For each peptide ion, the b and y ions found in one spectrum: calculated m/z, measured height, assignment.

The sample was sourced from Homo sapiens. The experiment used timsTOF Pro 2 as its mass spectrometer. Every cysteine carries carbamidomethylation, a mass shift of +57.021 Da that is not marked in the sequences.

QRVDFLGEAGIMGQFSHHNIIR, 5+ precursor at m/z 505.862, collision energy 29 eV
285.167   363 <b(2)>
288.203   532 <y(2)>
401.287   714 <y(3)>
438.744   739 <y(7)^2+>
499.262   830 <b(4)>
512.278   143 <y(8)^2+>
515.330   726 <y(4)>
604.818   130 <y(10)^2+>
646.331   999 <b(5)>
652.389   376 <y(5)>
670.338   428 <y(11)^2+>
755.391   156 <y(13)^2+>
759.415   182 <b(6)>
789.448   688 <y(6)>
790.909   960 <y(14)^2+>
816.436   441 <b(7)>
876.480   169 <y(7)>
1023.548   597 <y(8)>

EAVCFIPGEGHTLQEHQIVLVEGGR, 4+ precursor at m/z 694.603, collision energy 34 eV
201.087   433 <b(2)>
418.204   253 <y(4)>
517.273   156 <y(5)>
599.271   999 <b(11)^2+>
607.254   144 <b(5)>
630.357   373 <y(6)>
729.425   373 <y(7)>
739.410   120 <y(13)^2+>
789.934   698 <y(14)^2+>
842.509   132 <y(8)>
886.974   457 <y(16)^2+>
970.568   518 <y(9)>
1028.532   265 <y(19)^2+>
1085.074   349 <y(20)^2+>
1107.627   554 <y(10)>
1236.670   301 <y(11)>
1238.624   289 <y(22)^2+>
1578.860   120 <y(14)>

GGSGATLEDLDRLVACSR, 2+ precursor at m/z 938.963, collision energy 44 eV
259.104   128 <b(4)>
493.219   999 <y(4)>
544.273   346 <b(7)>
705.371   333 <y(6)>
861.472   295 <y(7)>
1089.583   256 <y(9)>

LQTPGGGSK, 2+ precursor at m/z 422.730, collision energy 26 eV
242.150   160 <b(2)>
291.166   197 <y(3)>
348.188   666 <y(4)>
405.209   382 <y(5)>
502.262   999 <y(6)>
603.310   759 <y(7)>
731.368   62 <y(8)>

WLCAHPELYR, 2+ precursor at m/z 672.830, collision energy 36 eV
300.171   503 <b(2)>
338.182   355 <y(2)>
451.266   719 <y(3)>
460.201   215 <b(3)>
580.309   553 <y(4)>
668.297   363 <b(5)>
677.362   999 <y(5)>
814.421   503 <y(6)>
885.458   479 <y(7)>
1045.488   91 <y(8)>
1158.572   347 <y(9)>

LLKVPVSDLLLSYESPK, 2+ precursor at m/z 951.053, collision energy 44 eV
355.270   292 <b(3)>
454.339   999 <b(4)>
623.304   88 <y(5)>
1078.687   354 <b(10)>
1447.768   637 <y(13)>
1546.836   230 <y(14)>

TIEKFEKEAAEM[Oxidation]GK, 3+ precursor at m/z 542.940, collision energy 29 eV
311.647   401 <y(6)^2+>
351.170   999 <y(3)>
440.216   427 <y(8)^2+>
472.277   164 <b(4)>
480.212   559 <y(4)>
503.266   361 <b(8)^2+>
504.737   145 <y(9)^2+>
551.249   401 <y(5)>
578.271   151 <y(10)^2+>
619.345   66 <b(5)>
622.286   815 <y(6)>
638.825   440 <b(11)^2+>
642.319   401 <y(11)^2+>
706.840   440 <y(12)^2+>
740.853   79 <b(13)^2+>
748.388   66 <b(6)>
751.329   151 <y(7)>
763.382   408 <y(13)^2+>
876.483   66 <b(7)>
879.424   145 <y(8)>
1008.467   66 <y(9)>
1155.535   191 <y(10)>

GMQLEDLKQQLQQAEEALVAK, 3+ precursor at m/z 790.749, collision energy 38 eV
317.128   729 <b(3)>
430.212   351 <b(4)>
559.254   810 <b(5)>
630.382   270 <y(6)>
674.281   999 <b(6)>
728.394   702 <y(13)^2+>
787.365   810 <b(7)>
830.462   702 <y(8)>
1027.560   945 <y(18)^2+>
1199.663   675 <y(11)>

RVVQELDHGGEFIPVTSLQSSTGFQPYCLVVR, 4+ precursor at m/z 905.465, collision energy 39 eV
274.187   338 <y(2)>
610.805   915 <b(11)^2+>
684.339   676 <b(12)^2+>
740.881   408 <b(13)^2+>
838.941   338 <b(15)^2+>
840.457   999 <b(7)>
889.465   141 <b(16)^2+>
906.487   661 <y(7)>
1219.619   647 <b(23)^2+>
1238.635   197 <y(10)>
1513.747   647 <y(13)>

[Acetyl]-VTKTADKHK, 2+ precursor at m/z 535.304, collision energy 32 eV
243.134   381 <b(2)>
284.172   610 <y(2)>
598.331   423 <y(5)>
658.341   762 <b(6)>
699.378   85 <y(6)>
786.436   999 <b(7)>

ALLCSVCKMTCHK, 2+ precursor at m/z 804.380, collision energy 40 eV
298.213   517 <b(3)>
458.243   999 <b(4)>
804.374   728 <b(7)>
804.385   517 <y(6)>
964.416   398 <y(7)>
1150.517   381 <y(9)>
1310.547   85 <y(10)>

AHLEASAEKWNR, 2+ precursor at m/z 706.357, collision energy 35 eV
451.230   571 <b(4)>
603.336   510 <y(4)>
732.379   836 <y(5)>
937.474   245 <b(9)>
961.485   999 <y(8)>
1203.612   734 <y(10)>

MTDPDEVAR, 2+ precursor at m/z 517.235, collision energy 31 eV
345.224   596 <y(3)>
474.267   739 <y(4)>
589.294   480 <y(5)>
686.347   999 <y(6)>
801.374   451 <y(7)>
902.421   259 <y(8)>